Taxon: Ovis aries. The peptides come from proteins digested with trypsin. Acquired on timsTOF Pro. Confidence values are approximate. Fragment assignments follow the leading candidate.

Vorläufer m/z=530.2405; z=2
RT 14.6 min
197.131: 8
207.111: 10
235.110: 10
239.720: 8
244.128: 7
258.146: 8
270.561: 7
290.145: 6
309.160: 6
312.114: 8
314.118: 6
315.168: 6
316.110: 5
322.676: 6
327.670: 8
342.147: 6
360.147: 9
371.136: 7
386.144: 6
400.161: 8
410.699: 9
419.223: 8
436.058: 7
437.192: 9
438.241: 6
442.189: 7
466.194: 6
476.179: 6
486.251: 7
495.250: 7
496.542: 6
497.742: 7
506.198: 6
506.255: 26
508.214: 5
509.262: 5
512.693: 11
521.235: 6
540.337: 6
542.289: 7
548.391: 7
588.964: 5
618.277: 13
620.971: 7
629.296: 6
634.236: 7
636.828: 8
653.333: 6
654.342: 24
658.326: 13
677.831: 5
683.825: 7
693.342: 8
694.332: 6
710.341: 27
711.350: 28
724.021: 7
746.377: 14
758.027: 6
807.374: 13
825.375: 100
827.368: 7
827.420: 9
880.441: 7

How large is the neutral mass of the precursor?
1058.466 Da, i.e. (m/z − 1.00728) × 2.

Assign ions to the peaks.
y(4) at 419.223; y(5) +S at 506.255; y(6) +F at 653.333; y(7) +G at 710.341; y(8) +D at 825.375; b(2) +SF at 235.110; y(2)-NH3 at 258.146; y(3)-NH3 at 315.168; y(8)-H2O at 807.374; a(2) at 207.111; parent-H2O^2 at 521.235

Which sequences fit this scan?
SFDGFSSGQK
ID confidence: 99%
Next best: none close

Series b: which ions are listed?
b2.

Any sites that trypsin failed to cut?
None present.

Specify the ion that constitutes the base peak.
The ion y(8) accounts for m/z 825.375: the last 8 residues (DGFSSGQK), charge 1+.

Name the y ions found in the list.
y4, y5, y6, y7 and y8.